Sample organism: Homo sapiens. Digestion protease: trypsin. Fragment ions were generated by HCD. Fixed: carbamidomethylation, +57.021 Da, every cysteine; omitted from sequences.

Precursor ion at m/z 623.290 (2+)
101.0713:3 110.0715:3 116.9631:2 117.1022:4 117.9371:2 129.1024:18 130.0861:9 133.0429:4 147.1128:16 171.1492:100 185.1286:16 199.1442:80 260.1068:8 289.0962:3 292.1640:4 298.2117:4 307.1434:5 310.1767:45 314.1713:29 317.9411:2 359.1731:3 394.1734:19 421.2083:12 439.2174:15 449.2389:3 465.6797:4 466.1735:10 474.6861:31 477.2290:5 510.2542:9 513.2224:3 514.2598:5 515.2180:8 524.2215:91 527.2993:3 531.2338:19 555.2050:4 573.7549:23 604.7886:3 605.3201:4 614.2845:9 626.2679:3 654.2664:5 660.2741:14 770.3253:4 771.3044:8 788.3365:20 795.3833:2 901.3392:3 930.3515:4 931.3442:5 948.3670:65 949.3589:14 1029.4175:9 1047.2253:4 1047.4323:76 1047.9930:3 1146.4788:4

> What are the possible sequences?
VVVCQEHSCK (high)

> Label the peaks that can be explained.
101.0713 imm(Q), 110.0715 imm(H), 129.1024 y(1)-H2O, 130.0861 y(1)-NH3, 133.0429 imm(C(cam)), 147.1128 y(1), 171.1492 a(2), 199.1442 b(2), 260.1068 int VC, 289.0962 int CQ, 298.2117 b(3), 307.1434 y(2), 359.1731 int VVC, 394.1734 y(3), 465.6797 y(7)-H2O^2+, 466.1735 y(7)-NH3^2+, 474.6861 y(7)^2+, 513.2224 y(4)-H2O, 515.2180 y(8)-H2O^2+, 524.2215 y(8)^2+, 531.2338 y(4), 573.7549 y(9)^2+, 614.2845 prec-H2O^2+, 660.2741 y(5), 770.3253 y(6)-H2O, 771.3044 y(6)-NH3, 788.3365 y(6), 930.3515 y(7)-H2O, 931.3442 y(7)-NH3, 948.3670 y(7), 1029.4175 y(8)-H2O, 1047.4323 y(8)

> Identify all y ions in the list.
y1, y2, y3, y4, y5, y6, y7, y8 and y9.

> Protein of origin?
IgGFc-binding protein (FCGBP, Q9Y6R7), residues 2817 to 2826.

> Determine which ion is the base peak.
m/z 171.1492 is labelled a(2), which refers to the first 2 residues (VV), charge 1+, minus CO.

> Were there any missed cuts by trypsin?
Zero.